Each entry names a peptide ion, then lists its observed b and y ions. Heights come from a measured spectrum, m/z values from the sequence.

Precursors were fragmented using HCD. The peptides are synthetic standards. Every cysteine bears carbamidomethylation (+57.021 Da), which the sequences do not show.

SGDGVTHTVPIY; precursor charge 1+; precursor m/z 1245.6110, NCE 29
260.088	4	b3
295.165	3	y2
317.109	13	b4
392.218	68	y3
416.178	22	b5
491.286	24	y4
517.225	42	b6
654.284	299	b7
729.393	94	y6
755.332	805	b8
830.441	43	y7
854.400	999	b9
929.509	4	y8
951.453	47	b10
986.531	32	y9
1064.537	112	b11
1101.557	5	y10

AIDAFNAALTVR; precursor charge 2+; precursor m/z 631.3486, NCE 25
175.119	124	y1
185.128	569	b2
274.187	80	y2
300.155	582	b3
371.193	410	b4
375.235	373	y3
446.256	59	y8^2+
488.319	255	y4
518.261	221	b5
539.288	106	y10^2+
559.356	492	y5
595.830	50	y11^2+
630.393	368	y6
703.341	142	b7
744.436	891	y7
774.378	111	b8
887.462	64	b9
891.505	669	y8
962.542	277	y9
1077.569	999	y10

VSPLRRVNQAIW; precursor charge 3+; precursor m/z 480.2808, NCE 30
187.108	145	b2
205.097	672	y1
318.181	29	y2
355.227	6	b6^2+
461.783	13	b8^2+
525.812	156	b9^2+
561.331	766	b10^2+
578.341	13	y9^2+
617.873	882	b11^2+
626.867	999	y10^2+
670.383	365	y11^2+

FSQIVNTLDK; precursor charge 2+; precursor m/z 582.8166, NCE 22
147.113	75	y1
235.108	419	b2
262.140	158	y2
345.195	24	y6^2+
363.166	505	b3
375.224	57	y3
401.737	3	y7^2+
465.766	834	y8^2+
476.250	454	b4
509.282	267	y9^2+
575.319	178	b5
590.314	557	y5
689.383	999	y6
790.409	16	b7
802.467	704	y7
903.493	23	b8
930.525	328	y8
1017.557	174	y9

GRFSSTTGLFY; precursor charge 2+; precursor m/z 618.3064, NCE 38
182.081	373	y1
214.130	36	b2
329.150	348	y2
361.198	15	b3
397.693	9	b8^2+
448.230	29	b4
535.262	27	b5
636.310	36	b6
701.350	8	y6
737.358	53	b7
794.379	999	b8
907.463	674	b9
1054.532	80	b10